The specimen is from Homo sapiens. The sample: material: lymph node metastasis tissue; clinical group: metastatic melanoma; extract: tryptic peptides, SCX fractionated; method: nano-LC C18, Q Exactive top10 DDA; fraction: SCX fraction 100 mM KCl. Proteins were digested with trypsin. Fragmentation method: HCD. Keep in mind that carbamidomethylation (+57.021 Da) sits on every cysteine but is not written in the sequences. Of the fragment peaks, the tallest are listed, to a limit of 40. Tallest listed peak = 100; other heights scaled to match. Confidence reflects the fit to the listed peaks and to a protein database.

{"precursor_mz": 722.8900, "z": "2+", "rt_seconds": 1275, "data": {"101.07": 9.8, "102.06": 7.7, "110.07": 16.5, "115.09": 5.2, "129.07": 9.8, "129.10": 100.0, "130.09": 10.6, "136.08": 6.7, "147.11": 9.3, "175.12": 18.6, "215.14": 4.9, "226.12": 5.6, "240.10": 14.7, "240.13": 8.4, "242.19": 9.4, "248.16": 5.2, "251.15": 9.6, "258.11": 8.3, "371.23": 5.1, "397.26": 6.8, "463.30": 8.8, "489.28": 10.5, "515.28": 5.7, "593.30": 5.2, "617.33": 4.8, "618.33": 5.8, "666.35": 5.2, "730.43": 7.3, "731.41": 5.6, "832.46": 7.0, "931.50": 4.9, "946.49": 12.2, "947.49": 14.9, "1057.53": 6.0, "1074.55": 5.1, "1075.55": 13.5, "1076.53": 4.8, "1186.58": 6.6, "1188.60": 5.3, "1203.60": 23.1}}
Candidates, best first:
1. LKQ(deam)QSELQSQVR	70%
2. LKQQ(deam)SELQSQVR	15%
3. LKQQSELQ(deam)SQVR	10%
Too few site-determining ions to place the modification firmly.
Organism: Homo sapiens
Annotated peaks under the best match:
Q immonium	101.07
E immonium	102.06
y1	175.12
b2	242.19
b3	371.23
y4	489.28
y10-H2O^2	593.30
y5	617.33
y11^2	666.35
y6	730.43
y8	946.49
y9-NH3	1057.53
y9	1074.55
y10-NH3	1186.58
y10	1203.60